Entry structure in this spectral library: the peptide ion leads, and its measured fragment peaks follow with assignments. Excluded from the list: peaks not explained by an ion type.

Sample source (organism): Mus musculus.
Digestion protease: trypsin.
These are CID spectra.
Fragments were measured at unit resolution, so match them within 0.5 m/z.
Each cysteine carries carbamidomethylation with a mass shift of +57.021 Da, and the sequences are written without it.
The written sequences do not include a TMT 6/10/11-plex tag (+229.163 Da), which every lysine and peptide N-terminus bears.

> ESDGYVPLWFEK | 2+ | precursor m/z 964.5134
376.25 = 10 <y1>; 505.29 = 7 <y2>; 561.18 = 53 <b3>; 652.24 = 16 <y3>; 781.22 = 31 <b5>; 838.42 = 15 <y4>; 852.30 = 7 <a6>; 880.28 = 66 <b6>;
881.30 = 7 <b6 isotope>; 951.41 = 11 <y5>; 955.14 = 13 <p-18^2>; 1048.58 = 100 <y6>; 1090.44 = 11 <b8>; 1147.42 = 9 <y7>; 1276.43 = 9 <b9>; 1367.72 = 45 <y9>;
1368.70 = 16 <y9 isotope>; 1423.71 = 6 <b10>; 1552.67 = 11 <b11>
Match confidence: almost certain, 99%

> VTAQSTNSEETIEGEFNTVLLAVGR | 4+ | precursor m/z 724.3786
232.15 = 13 <y2>; 331.16 = 22 <y3>; 402.16 = 55 <y4>; 509.81 = 24 <b8^2>; 515.14 = 38 <y5>; 628.25 = 72 <y6>; 638.46 = 58 <y12^2>; 702.82 = 47 <y13^2>;
736.77 = 100 <b12-18^2>; 745.86 = 34 <b12^2>; 759.42 = 34 <y14^2>; 810.27 = 82 <b13^2 or y15^2>; 874.51 = 44 <y16^2>; 938.76 = 16 <y17^2>; 982.96 = 20 <y18^2>; 1039.23 = 13 <y19^2>
Match confidence: almost certain, 99%